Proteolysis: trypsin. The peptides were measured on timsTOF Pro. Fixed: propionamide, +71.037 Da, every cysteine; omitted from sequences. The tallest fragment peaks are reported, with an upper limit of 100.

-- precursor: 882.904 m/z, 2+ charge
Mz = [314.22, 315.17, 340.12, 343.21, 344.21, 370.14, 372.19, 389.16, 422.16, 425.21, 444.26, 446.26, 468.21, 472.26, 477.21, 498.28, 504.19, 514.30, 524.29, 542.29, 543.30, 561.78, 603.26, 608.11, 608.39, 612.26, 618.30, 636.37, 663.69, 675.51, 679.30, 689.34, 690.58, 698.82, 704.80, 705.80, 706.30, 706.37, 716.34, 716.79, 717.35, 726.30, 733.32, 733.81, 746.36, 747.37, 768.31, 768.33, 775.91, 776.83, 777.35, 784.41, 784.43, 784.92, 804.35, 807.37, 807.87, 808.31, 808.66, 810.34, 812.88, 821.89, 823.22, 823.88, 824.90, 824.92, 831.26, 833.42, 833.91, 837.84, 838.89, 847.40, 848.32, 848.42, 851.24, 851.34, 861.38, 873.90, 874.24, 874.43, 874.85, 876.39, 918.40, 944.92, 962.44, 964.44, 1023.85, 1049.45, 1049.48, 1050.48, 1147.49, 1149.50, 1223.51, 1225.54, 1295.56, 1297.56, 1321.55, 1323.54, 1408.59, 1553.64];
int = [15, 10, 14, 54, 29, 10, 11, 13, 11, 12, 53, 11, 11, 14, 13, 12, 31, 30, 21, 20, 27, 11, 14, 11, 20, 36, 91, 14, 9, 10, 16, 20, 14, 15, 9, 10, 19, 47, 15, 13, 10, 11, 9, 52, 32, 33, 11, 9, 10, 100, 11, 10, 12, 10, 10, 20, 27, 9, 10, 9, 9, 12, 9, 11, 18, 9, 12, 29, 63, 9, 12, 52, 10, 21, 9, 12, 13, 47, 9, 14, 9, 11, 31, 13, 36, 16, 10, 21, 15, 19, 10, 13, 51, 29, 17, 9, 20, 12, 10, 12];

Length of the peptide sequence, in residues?
18 amino acid residues.

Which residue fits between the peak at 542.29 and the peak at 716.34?
The gap comes to 174.05. The residue that fits is cysteine (C) with propionamide, residue mass 174.05.

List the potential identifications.
* LVSGGGACSDTGACTPAR (prob. 0.99)

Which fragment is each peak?
343.21 = y(3); 444.26 = y(4); 524.29 = b(7)-H2O; 542.29 = b(7); 603.26 = y(11)-H2O^2; 612.26 = y(11)^2; 618.30 = y(5); 689.34 = y(6); 704.80 = y(14)^2; 716.34 = b(8); 733.32 = y(15)^2; 746.36 = y(7); 768.31 = y(16)-NH3^2; 776.83 = y(16)^2; 847.40 = y(8); 873.90 = precursor-H2O^2; 918.40 = b(10); 962.44 = y(9); 1049.48 = y(10); 1050.48 = y(10) M+1; 1147.49 = b(13); 1223.51 = y(11); 1321.55 = b(14); 1408.59 = y(14)

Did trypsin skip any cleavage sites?
Zero missed sites.

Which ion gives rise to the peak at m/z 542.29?
The peak at m/z 542.29 belongs to b(7), i.e. the first 7 residues (LVSGGGA), charge 1+.